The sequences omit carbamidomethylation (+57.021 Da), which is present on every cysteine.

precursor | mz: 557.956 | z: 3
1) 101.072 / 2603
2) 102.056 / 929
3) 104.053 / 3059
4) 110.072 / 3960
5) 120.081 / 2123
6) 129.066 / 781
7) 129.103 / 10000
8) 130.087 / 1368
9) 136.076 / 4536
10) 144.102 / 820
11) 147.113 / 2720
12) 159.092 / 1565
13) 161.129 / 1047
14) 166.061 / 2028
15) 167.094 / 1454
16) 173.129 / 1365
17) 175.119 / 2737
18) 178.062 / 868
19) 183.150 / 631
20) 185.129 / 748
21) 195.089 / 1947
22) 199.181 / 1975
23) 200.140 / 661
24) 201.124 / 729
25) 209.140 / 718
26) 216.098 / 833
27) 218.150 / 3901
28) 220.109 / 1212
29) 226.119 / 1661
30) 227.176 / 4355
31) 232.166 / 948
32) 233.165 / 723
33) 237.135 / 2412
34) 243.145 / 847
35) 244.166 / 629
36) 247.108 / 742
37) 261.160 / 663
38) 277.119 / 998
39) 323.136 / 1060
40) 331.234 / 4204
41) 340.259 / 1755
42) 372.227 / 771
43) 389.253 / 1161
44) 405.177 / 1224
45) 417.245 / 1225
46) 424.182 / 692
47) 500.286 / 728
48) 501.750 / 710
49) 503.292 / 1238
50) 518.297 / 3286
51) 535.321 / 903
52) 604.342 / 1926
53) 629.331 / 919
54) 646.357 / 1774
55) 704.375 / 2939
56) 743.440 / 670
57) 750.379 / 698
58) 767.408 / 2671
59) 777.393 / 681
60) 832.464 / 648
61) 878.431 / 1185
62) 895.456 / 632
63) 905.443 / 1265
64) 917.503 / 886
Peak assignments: 147.113 (y(1)), 503.292 (y(4)), 604.342 (y(5)), 767.408 (y(6)), 895.456 (y(7)), 389.253 (b(3)), 518.297 (b(4)), 646.357 (b(5)), 777.393 (b(6)), 905.443 (b(7)), 129.103 (y(1)-H2O), 130.087 (y(1)-NH3), 750.379 (y(6)-NH3), 878.431 (y(7)-NH3), 372.227 (b(3)-NH3), 500.286 (b(4)-H2O), 629.331 (b(5)-NH3), 405.177 (int(FEQ)), 101.072 (Imm-Q), 102.056 (Imm-E), 104.053 (Imm-M), 120.081 (Imm-F), 136.076 (Imm-Y)
Candidate peptides:
1. KLFEQMQYTNNKK (confidence 0.99)
Chemical formula: C74H118N20O22S; Explained intensity: 44%; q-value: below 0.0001; Protein: Pescadillo homolog (nop7, Q7SFC2); Protein positions: 629-641; Taxon: Neurospora crassa; Stretches of unproven order: K1-F3, N10-K12

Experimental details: The sample derives from Neurospora crassa. Sample conditions: strain: FGSC 2489; genotype: wild type; medium: Vogel's salts, pre-grown on 2% sucrose; treatment: D-galacturonic acid + L-rhamnose; dose: 1 mM each; time: 2 minute. Enzyme: trypsin. Acquisition instrument: Q Exactive.